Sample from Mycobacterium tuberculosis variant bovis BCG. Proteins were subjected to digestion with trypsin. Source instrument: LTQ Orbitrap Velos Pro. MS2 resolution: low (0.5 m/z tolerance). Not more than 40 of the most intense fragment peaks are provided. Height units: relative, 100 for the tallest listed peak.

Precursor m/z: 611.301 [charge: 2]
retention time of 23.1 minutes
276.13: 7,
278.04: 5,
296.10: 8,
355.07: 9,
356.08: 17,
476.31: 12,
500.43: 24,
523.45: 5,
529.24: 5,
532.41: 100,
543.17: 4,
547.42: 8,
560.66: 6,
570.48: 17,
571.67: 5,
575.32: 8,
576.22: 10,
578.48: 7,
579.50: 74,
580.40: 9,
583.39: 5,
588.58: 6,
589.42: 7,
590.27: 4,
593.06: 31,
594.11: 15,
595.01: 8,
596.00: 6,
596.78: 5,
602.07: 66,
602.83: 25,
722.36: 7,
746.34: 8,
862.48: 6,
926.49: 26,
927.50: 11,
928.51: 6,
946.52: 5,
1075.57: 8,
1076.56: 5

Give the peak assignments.
y2 276.13
y4 476.31
y5 575.32
y6 722.36
y8 926.49
y9(2+) 532.41
b3 296.10
b7 746.34
b9 946.52
b10 1075.57
b3-H2O 278.04
precursor-H2O(2+) 602.07
y8 iso1 927.50
b10 iso1 1076.56

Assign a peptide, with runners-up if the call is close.
  TGHGM(ox)FVSIEK [99%]

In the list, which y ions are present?
y2, y4, y5, y6, y8 and y9.

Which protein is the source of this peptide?
Lipoprotein LpqJ (lpqJ, A0A2I7W3A0), residues 203 to 213.

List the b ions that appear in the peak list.
b3, b7, b9 and b10.

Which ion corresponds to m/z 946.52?
The peak at m/z 946.52 is the ion b9, which here means the first 9 residues (TGHGMFVSI), charge 1+.